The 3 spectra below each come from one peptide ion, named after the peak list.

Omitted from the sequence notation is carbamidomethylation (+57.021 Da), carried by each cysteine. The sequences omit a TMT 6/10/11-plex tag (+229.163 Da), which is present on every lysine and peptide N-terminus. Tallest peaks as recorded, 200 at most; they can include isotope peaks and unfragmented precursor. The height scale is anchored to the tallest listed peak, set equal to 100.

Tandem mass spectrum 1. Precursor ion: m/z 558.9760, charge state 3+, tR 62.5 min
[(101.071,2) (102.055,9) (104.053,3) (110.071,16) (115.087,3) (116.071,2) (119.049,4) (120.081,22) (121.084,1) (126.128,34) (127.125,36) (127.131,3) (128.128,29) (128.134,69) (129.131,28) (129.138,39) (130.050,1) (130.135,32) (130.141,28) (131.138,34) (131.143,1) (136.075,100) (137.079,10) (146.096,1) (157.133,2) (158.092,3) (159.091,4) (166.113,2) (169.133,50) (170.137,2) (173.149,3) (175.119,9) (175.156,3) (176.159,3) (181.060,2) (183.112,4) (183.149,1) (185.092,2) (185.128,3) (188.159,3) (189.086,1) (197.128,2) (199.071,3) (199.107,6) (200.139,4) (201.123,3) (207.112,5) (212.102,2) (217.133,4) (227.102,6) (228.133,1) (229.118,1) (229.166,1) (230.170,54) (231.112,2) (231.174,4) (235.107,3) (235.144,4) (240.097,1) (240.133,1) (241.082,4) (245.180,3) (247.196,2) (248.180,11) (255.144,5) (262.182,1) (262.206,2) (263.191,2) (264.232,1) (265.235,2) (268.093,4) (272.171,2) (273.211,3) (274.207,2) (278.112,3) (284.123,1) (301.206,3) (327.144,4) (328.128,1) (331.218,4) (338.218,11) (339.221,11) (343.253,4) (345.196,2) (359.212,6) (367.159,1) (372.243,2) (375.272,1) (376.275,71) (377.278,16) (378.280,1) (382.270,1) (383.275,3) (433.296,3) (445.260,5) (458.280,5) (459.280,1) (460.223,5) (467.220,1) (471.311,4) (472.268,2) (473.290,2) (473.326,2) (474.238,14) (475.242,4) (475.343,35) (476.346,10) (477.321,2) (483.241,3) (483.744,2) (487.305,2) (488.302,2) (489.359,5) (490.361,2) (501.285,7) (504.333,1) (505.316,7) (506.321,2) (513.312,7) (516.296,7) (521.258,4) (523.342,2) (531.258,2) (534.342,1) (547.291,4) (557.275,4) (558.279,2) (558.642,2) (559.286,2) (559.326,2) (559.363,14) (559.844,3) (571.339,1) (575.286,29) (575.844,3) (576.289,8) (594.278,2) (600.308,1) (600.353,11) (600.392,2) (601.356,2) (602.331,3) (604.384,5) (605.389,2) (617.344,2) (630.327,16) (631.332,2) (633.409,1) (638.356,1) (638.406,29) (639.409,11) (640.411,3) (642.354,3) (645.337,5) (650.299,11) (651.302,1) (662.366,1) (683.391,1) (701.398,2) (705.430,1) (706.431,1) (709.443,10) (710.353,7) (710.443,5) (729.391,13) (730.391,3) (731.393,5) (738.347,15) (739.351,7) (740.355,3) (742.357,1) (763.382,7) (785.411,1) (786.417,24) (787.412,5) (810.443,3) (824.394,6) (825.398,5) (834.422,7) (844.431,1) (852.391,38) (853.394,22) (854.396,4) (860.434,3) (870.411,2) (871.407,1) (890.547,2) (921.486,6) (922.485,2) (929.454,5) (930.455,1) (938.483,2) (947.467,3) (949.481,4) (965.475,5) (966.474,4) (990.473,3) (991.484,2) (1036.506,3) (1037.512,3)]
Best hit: EDTYNLAYVK with an M+1 precursor
Estimated confidence: 99%
Interpreted peaks: y1 at 376.275, y2 at 475.343, y3 at 638.406, y4 at 709.443, b1 at 359.212, b2 at 474.238, b3 at 575.286, b4 at 738.347, b5 at 852.391, b6 at 965.475, b7 at 1036.506, b3-18 at 557.275, b6-18 at 947.467, a1 at 331.218, a3 at 547.291, a4 at 710.353, a5 at 824.394, p^3 at 558.642, internal LA-28 at 157.133, internal LA at 185.128, internal NL-28 at 200.139, internal AY-28 at 207.112, internal NL at 228.133, internal AY at 235.107, internal YN at 278.112, imm(E) at 102.055, imm(Y) at 136.075, intact tag at 230.170, reporter at 126.128, reporter at 127.125, reporter at 127.131, reporter at 128.128, reporter at 128.134, reporter at 129.131, reporter at 129.138, reporter at 130.135, reporter at 130.141, reporter at 131.138, reporter at 131.143, imm(Y) iso1 at 137.079, intact tag iso1 at 231.174, y1 iso1 at 377.278, y1 iso2 at 378.280, b2 iso1 at 475.242, y2 iso1 at 476.346, b3-18 iso1 at 558.279, b3 iso1 at 576.289, y3 iso1 at 639.409, y3 iso2 at 640.411, y4 iso1 at 710.443, b4 iso1 at 739.351, b4 iso2 at 740.355, a5 iso1 at 825.398, b5 iso1 at 853.394, b5 iso2 at 854.396, b6 iso1 at 966.474, b7 iso1 at 1037.512

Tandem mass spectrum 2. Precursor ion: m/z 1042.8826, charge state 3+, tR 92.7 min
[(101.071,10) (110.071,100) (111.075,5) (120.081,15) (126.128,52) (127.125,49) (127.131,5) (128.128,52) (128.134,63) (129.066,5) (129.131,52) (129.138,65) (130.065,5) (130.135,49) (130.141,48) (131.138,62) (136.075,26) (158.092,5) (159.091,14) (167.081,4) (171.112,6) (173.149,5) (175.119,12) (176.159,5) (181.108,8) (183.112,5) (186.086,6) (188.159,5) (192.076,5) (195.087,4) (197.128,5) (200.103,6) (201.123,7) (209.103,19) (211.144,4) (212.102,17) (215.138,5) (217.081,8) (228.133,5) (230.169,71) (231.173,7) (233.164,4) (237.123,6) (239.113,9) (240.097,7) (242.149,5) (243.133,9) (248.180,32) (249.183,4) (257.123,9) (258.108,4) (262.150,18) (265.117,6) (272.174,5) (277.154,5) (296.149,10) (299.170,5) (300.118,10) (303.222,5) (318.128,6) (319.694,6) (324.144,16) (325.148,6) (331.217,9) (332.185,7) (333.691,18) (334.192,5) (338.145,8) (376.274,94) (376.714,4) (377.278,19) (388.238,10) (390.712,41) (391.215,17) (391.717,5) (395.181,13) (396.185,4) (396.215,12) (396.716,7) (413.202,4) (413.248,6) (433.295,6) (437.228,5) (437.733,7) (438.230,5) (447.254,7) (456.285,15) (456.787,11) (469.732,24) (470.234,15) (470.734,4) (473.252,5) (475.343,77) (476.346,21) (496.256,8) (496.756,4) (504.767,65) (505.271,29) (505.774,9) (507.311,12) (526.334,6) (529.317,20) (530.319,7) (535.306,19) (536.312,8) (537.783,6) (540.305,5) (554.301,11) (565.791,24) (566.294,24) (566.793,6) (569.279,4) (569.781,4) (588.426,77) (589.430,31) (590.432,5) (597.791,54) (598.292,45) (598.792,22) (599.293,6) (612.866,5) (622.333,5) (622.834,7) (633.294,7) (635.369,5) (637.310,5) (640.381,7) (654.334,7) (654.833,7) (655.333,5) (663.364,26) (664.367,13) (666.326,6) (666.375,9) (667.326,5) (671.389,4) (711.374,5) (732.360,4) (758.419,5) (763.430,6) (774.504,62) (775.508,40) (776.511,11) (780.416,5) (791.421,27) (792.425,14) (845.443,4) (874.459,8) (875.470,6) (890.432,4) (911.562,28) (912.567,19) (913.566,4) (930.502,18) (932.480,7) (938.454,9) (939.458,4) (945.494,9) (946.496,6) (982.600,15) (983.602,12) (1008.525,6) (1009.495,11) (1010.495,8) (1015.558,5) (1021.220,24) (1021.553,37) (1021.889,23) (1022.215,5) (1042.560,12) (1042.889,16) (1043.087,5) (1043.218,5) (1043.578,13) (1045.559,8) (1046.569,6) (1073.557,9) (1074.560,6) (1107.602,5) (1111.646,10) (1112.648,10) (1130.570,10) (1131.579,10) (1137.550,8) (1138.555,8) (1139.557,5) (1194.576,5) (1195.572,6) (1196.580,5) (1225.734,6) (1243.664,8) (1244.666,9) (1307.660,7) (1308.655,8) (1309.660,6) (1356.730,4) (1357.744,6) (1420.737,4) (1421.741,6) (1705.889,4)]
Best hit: TGFQQM(ox)AQGLLSETYLEAHWIVK with an M+2 precursor
Estimated confidence: 99%
Interpreted peaks: y1 at 376.274, y2 at 475.343, y3 at 588.426, y4 at 774.504, y5 at 911.562, y5^2 at 456.285, y6 at 982.600, y7 at 1111.646, y8^2 at 612.866, b1 at 331.217, b2 at 388.238, b3 at 535.306, b4 at 663.364, b5 at 791.421, b6 at 938.454, b7 at 1009.495, b8 at 1137.550, b9 at 1194.576, b10 at 1307.660, b11 at 1420.737, b6-64 at 874.459, b7-64 at 945.494, b8-64 at 1073.557, b9-64 at 1130.570, b10-64 at 1243.664, a1 at 303.222, a3 at 507.311, a4 at 635.369, a5 at 763.430, internal QG-28 at 158.092, internal GL at 171.112, internal AH-28 at 181.108, internal LS-18 at 183.112, internal QG at 186.086, internal AQ at 200.103, internal LS at 201.123, internal AH at 209.103, internal LE-28 at 215.138, internal SE at 217.081, internal TY-28 at 237.123, internal LE at 243.133, internal QQ at 257.123, internal TY at 265.117, internal YL at 277.154, internal HW-28 at 296.149, internal QGL at 299.170, internal SET-18 at 300.118, internal SET at 318.128, internal HW at 324.144, internal EAH at 338.145, internal AHW at 395.181, internal HWI at 437.228, imm(Q) at 101.071, imm(H) at 110.071, imm(F) at 120.081, imm(Y) at 136.075, imm(W) at 159.091, intact tag at 230.169, reporter at 126.128, reporter at 127.125, reporter at 127.131, reporter at 128.128, reporter at 128.134, reporter at 129.131, reporter at 129.138, reporter at 130.135, reporter at 130.141, reporter at 131.138, imm(H) iso1 at 111.075, intact tag iso1 at 231.173, internal HW iso1 at 325.148, y1 iso1 at 377.278, internal AHW iso1 at 396.185, y5^2 iso1 at 456.787, y2 iso1 at 476.346, b3 iso1 at 536.312, y3 iso1 at 589.430, y3 iso2 at 590.432, b4 iso1 at 664.367, y4 iso1 at 775.508, y4 iso2 at 776.511, b5 iso1 at 792.425, y5 iso1 at 912.567, y5 iso2 at 913.566, b6 iso1 at 939.458, b7-64 iso1 at 946.496, y6 iso1 at 983.602, b7 iso1 at 1010.495, b8-64 iso1 at 1074.560, y7 iso1 at 1112.648, b9-64 iso1 at 1131.579, b8 iso1 at 1138.555, b8 iso2 at 1139.557, b9 iso1 at 1195.572, b9 iso2 at 1196.580, b10-64 iso1 at 1244.666, b10 iso1 at 1308.655, b10 iso2 at 1309.660, b11 iso1 at 1421.741

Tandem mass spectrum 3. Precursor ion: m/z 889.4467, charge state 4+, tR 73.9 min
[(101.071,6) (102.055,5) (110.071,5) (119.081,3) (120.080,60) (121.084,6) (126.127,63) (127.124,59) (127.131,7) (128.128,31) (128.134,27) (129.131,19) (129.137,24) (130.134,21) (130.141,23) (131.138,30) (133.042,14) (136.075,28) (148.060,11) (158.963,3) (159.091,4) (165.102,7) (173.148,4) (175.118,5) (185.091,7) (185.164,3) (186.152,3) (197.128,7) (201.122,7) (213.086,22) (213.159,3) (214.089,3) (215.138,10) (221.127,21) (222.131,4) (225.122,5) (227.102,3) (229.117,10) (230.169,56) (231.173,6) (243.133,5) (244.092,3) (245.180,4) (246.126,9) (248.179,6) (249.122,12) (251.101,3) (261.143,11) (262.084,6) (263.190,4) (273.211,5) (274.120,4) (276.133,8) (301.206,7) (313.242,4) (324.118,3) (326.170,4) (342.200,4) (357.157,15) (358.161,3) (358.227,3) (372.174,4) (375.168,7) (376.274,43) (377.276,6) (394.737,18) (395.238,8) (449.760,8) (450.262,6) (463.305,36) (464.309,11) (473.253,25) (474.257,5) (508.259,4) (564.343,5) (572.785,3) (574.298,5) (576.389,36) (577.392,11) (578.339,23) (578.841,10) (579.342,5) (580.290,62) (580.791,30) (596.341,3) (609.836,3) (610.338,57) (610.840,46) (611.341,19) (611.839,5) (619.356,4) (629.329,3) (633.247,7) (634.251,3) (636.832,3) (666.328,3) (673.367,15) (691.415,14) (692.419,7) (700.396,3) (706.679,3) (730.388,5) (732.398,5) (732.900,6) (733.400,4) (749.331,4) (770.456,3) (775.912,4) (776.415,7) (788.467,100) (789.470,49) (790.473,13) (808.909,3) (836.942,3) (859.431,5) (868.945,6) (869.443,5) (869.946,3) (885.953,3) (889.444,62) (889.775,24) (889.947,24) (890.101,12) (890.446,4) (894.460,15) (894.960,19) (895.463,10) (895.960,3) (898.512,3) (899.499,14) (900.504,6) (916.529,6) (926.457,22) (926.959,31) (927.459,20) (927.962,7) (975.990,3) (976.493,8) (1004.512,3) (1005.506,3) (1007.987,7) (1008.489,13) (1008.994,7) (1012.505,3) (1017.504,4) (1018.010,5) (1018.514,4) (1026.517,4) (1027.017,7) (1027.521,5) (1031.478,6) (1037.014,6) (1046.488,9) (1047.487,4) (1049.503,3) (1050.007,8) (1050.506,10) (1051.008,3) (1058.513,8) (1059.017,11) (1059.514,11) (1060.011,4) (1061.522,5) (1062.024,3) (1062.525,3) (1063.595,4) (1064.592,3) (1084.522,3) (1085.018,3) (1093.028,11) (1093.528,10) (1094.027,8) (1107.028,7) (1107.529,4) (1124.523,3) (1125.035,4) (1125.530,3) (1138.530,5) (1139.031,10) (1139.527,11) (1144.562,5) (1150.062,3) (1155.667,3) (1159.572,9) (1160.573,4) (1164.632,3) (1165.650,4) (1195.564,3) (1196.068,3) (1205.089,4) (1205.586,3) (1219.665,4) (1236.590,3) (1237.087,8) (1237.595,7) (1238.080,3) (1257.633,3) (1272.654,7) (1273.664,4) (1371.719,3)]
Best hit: AGDM(ox)ELKPFSGEDYTCITFQPDLSK with an M+2 precursor
Estimated confidence: 99%
Interpreted peaks: y1 at 376.274, y2 at 463.305, y3 at 576.389, y4 at 691.415, y5 at 788.467, y5^2 at 394.737, y6 at 916.529, y7 at 1063.595, y8 at 1164.632, b1 at 301.206, b2 at 358.227, b3 at 473.253, b5 at 749.331, b7 at 1219.665, b7^2 at 610.338, b9^2 at 732.398, b10^2 at 775.912, b12^2 at 868.945, b13^2 at 926.457, b14^2 at 1007.987, b15^2 at 1058.513, b16^2 at 1138.530, y5-18 at 770.456, y6-18 at 898.512, y6-17 at 899.499, y6-18^2 at 449.760, b7-64 at 1155.667, b15-18^2 at 1049.503, b15-17^2 at 1050.007, b18-18^2 at 1236.590, b18-17^2 at 1237.087, a1 at 273.211, internal PD-28 at 185.091, internal IT-18 at 197.128, internal LS at 201.122, internal PD at 213.086, internal IT at 215.138, internal TF-28 at 221.127, internal EL-18 at 225.122, internal DL at 229.117, internal EL at 243.133, internal CI-28 at 246.126, internal TF at 249.122, internal TC at 262.084, internal CI at 274.120, internal FQ at 276.133, internal PDL at 326.170, internal TCI-18 at 357.157, internal TCI at 375.168, internal PFSGED at 633.247, imm(Q) at 101.071, imm(E) at 102.055, imm(F) at 120.080, imm(C(cam)) at 133.042, imm(Y) at 136.075, intact tag at 230.169, reporter at 126.127, reporter at 127.124, reporter at 127.131, reporter at 128.128, reporter at 128.134, reporter at 129.131, reporter at 129.137, reporter at 130.134, reporter at 130.141, reporter at 131.138, imm(F) iso1 at 121.084, internal PD iso1 at 214.089, internal TF-28 iso1 at 222.131, intact tag iso1 at 231.173, internal TCI-18 iso1 at 358.161, y1 iso1 at 377.276, y5^2 iso1 at 395.238, y6-18^2 iso1 at 450.262, y2 iso1 at 464.309, b3 iso1 at 474.257, y3 iso1 at 577.392, b7^2 iso1 at 610.840, b7^2 iso2 at 611.341, b7^2 iso3 at 611.839, internal PFSGED iso1 at 634.251, y4 iso1 at 692.419, b9^2 iso1 at 732.900, b9^2 iso2 at 733.400, b10^2 iso1 at 776.415, y5 iso1 at 789.470, y5 iso2 at 790.473, b12^2 iso1 at 869.443, b12^2 iso2 at 869.946, y6-17 iso1 at 900.504, b13^2 iso1 at 926.959, b13^2 iso2 at 927.459, b13^2 iso3 at 927.962, b14^2 iso1 at 1008.489, b14^2 iso2 at 1008.994, b15-17^2 iso1 at 1050.506, b15-17^2 iso2 at 1051.008, b15^2 iso1 at 1059.017, b15^2 iso2 at 1059.514, b15^2 iso3 at 1060.011, y7 iso1 at 1064.592, b16^2 iso1 at 1139.031, b16^2 iso2 at 1139.527, b18-17^2 iso1 at 1237.595

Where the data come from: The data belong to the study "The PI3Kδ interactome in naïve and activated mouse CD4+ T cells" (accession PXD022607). Material from Mus musculus was analysed. Sample details: material: CD4+ T cell blasts; extract: streptavidin affinity purification; mixed: p110δ-AviTag vs control pull-down, unstimulated vs TCR-stimulated. Proteolytic enzyme: trypsin. Instrument: Q Exactive Plus; fragmentation: HCD.